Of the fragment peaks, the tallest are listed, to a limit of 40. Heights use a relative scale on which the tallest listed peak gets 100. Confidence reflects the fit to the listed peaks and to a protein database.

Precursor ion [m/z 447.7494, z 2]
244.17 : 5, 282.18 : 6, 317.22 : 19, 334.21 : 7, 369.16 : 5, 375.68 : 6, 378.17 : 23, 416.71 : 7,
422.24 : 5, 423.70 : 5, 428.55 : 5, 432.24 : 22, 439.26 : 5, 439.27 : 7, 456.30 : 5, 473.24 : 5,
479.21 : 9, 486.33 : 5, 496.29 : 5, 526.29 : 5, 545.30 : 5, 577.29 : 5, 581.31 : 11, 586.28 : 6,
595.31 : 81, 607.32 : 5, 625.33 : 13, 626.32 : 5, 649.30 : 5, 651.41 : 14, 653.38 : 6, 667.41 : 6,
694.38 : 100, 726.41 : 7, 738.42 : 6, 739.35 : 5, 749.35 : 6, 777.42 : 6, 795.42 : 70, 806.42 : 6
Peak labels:
| m/z | ion |
|---|---|
| 282.18 | b3-H2O+ |
| 317.22 | y3+ |
| 378.17 | int(VYD) |
| 432.24 | y4+ |
| 479.21 | int(TVYD) |
| 577.29 | y5-H2O+ |
| 595.31 | y5+ |
| 694.38 | y6+ |
| 777.42 | y7-H2O+ |
| 795.42 | y7+ |
Peptide call: VTVYDLGK, high
Elemental formula: C41H67N9O13
Theoretical neutral mass: 893.4858 Da
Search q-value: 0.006
Observed mass: 893.484 Da

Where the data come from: Species sampled: Phocaeicola dorei CL02T00C15. Conditions of this sample: strain: CL02T00C15; medium: SAB+ broth. Digest: trypsin. What were the spectra measured on? timsTOF Pro.